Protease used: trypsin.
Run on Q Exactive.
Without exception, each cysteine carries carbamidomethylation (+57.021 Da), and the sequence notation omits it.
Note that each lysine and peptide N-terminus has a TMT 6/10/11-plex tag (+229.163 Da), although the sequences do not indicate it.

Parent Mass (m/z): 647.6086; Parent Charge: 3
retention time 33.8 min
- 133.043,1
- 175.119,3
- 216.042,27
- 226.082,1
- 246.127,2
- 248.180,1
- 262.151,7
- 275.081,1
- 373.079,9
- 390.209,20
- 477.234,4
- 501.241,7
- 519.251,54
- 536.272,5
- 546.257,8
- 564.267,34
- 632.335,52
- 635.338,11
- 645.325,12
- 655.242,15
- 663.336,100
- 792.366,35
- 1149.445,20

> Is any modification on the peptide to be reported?
Affirmative: phosphorylation on Y5.

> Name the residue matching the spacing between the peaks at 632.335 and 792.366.
Between the peaks lies a gap of 160.031, matching cysteine (C) with carbamidomethylation, for which the residue mass is 160.031.

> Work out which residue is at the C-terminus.
Arginine (R).

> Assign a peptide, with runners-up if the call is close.
CSSVY[Phospho]ENCLEQSR (confidence 0.99)

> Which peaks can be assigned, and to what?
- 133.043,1 immonium C(cam)
- 175.119,3 y1
- 216.042,27 immonium Y(ph)
- 226.082,1 ?
- 246.127,2 ?
- 248.180,1 ?
- 262.151,7 y2
- 275.081,1 int NC
- 373.079,9 int Y[Phospho]E
- 390.209,20 y3
- 477.234,4 b2
- 501.241,7 y4-H2O
- 519.251,54 y4
- 536.272,5 a3
- 546.257,8 b3-H2O
- 564.267,34 b3
- 632.335,52 y5
- 635.338,11 a4
- 645.325,12 b4-H2O
- 655.242,15 ?
- 663.336,100 b4
- 792.366,35 y6
- 1149.445,20 b7

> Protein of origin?
SHC-transforming protein 4 (SHC4, Q6S5L8), residues 420 to 432.

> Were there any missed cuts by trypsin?
None were missed.

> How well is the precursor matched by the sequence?
Against the calculated m/z of 647.6075, the error is +1.6 ppm.

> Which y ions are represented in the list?
y1, y2, y3, y4, y5 and y6.